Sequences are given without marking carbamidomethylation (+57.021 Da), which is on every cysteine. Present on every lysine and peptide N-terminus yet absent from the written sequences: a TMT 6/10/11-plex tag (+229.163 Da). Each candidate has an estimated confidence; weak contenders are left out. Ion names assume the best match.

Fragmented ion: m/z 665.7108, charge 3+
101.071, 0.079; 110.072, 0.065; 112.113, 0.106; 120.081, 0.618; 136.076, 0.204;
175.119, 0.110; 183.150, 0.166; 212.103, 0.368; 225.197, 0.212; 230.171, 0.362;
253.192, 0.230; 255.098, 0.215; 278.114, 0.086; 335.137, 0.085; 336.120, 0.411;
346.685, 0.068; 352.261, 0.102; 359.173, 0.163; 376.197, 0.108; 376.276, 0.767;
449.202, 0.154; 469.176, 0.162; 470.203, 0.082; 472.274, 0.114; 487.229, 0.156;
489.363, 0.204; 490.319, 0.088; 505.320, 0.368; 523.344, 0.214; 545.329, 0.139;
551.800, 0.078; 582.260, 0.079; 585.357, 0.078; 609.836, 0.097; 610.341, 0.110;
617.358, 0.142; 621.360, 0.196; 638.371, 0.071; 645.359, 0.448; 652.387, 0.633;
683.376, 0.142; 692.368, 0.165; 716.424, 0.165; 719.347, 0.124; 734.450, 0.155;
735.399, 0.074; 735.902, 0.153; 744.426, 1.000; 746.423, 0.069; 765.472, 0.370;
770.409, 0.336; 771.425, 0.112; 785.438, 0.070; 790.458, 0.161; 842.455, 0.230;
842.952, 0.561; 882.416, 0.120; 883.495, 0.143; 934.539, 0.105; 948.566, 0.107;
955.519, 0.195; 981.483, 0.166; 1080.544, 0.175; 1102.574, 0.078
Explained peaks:
  101.071 Q immonium
  120.081 F immonium
  230.171 whole tag
  359.173 internal PNF
  376.276 y1
  487.229 internal PNFQ
  505.320 y2
  617.358 a5
  645.359 b5
  652.387 y3
  744.426 b6
  765.472 y4
  955.519 b8
Suggested sequence: PGGGFVPNFQLFEK
Estimated confidence: 0.99
Mods: only the fixed ones; Precursor error: +3.7 ppm; Backbone bonds with an ion: 7 of 13; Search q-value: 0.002; Neutral mass: 1994.111 Da; Residues the ladder does not order: P1-F5, P7-N8, F9-Q10

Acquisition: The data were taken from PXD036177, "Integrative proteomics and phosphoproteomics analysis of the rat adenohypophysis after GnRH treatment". In terms of species, the sample is from Rattus norvegicus. The sample: material: adenohypophysis; multiplexed conditions: negative control and GnRH (gonadorelin) treated. Enzyme used for proteolysis: trypsin. MS2 spectra: HCD, acquired on Q Exactive HF.